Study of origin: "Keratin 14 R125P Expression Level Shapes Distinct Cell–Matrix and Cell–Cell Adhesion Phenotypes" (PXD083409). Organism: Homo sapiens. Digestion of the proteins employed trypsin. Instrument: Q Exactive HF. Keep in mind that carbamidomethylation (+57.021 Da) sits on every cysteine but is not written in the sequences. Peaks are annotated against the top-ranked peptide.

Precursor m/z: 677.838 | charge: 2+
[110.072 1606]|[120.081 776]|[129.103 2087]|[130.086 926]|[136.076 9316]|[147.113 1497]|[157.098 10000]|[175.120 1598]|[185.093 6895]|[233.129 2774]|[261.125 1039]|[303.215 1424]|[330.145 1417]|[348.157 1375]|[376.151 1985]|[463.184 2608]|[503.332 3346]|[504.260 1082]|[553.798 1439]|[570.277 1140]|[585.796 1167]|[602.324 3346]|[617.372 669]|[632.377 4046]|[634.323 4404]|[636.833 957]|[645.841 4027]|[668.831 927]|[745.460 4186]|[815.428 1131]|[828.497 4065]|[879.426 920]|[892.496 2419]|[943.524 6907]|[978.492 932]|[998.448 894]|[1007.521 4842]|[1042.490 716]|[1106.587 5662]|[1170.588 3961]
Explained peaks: 129.10: y1-H2O | 130.09: y1-NH3 | 136.08: Imm-Y | 147.11: y1 | 157.10: a2 | 185.09: b2 | 233.13: int(PY-CO) | 261.13: int(PY) | 303.22: y2 | 330.15: b3-H2O | 348.16: b3 | 376.15: int(PYD) | 463.18: b4 | 503.33: y4 | 504.26: y8++ | 553.80: y9-CH4SO++ | 585.80: y9++ | 602.32: y10-CH4SO++ | 632.38: y5 | 634.32: y10++ | 645.84: precursor-CH4SO++ | 668.83: precursor-H2O++ | 745.46: y6 | 828.50: y7-CH4SO | 892.50: y7 | 943.52: y8-CH4SO | 1007.52: y8 | 1106.59: y9-CH4SO | 1170.59: y9
Candidates, best first:
1) SPYDM[+15.9949]LESIRK	almost certain
Modifications: oxidation on M5; Calculated mass: 1353.6599 Da; Bonds covered: 9 of 10; Specificity: one end was not made by the enzyme